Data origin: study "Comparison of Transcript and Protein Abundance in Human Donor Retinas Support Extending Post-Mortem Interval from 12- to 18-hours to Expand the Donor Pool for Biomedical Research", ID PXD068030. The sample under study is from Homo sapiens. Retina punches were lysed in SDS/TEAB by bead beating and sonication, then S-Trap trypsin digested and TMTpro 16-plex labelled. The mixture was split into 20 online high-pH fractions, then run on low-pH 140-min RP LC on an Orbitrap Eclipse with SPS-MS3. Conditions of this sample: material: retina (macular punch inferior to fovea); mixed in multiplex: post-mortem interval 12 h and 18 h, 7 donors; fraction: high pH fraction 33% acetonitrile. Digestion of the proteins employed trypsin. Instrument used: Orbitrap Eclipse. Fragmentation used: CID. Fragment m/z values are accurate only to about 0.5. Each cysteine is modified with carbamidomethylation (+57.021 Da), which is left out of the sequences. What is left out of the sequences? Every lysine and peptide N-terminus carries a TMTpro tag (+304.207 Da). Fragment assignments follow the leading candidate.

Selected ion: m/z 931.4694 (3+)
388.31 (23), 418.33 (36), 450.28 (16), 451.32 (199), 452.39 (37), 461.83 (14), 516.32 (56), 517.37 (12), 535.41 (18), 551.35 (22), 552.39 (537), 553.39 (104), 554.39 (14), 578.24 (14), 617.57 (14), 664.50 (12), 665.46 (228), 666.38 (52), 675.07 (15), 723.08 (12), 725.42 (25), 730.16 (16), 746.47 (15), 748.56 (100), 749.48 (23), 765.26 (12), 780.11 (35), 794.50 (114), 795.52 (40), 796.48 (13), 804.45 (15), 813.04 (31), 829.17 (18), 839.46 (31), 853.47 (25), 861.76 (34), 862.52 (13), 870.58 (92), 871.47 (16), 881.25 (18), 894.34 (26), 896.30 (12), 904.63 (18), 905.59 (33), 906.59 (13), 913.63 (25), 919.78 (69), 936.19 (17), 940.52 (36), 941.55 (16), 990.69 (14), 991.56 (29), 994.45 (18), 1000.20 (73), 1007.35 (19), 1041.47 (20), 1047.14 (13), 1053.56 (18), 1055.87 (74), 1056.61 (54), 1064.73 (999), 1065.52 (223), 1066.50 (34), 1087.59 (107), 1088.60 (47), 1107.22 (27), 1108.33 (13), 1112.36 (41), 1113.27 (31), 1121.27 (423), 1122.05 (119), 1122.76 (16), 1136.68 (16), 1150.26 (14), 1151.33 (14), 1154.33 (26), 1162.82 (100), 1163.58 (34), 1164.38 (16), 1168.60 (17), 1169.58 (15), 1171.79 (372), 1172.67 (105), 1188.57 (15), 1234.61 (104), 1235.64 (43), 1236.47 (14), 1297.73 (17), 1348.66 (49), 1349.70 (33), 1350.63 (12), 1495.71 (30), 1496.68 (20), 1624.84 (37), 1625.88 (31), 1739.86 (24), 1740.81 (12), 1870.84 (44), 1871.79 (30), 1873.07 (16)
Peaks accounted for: 451.32 [y1], 552.39 [y2], 665.46 [y3], 794.50 [y4], 780.11 [y10^2], 853.47 [y11^2], 418.33 [b1], 725.42 [b3], 839.46 [b4], 940.52 [b5], 1087.59 [b6], 1234.61 [b7], 1348.66 [b8], 1495.71 [b9], 748.56 [b9^2], 1624.84 [b10], 813.04 [b10^2], 1739.86 [b11], 870.58 [b11^2], 1870.84 [b12], 1000.20 [b13^2], 1064.73 [b14^2], 1121.27 [b15^2], 1171.79 [b16^2], 905.59 [y5-17], 1162.82 [b16-18^2], 452.39 [y1+i], 553.39 [y2+i], 666.38 [y3+i], 795.52 [y4+i], 906.59 [y5-17+i], 941.55 [b5+i], 1088.60 [b6+i], 1235.64 [b7+i], 1349.70 [b8+i], 1496.68 [b9+i], 1625.88 [b10+i], 1740.81 [b11+i], 1871.79 [b12+i]
Rank 1: LCFNTFFNFEDMQEITK (99%)
Mods: only the fixed ones; Calculated monoisotopic mass: 2791.3847 Da; Error: +0.6 ppm; Bond coverage: 15 of 16; Protein match: Protein NDRG4 (NDRG4, Q9ULP0); Protein positions: 45-61; Taxon: Homo sapiens; Order taken from the database: C2-F3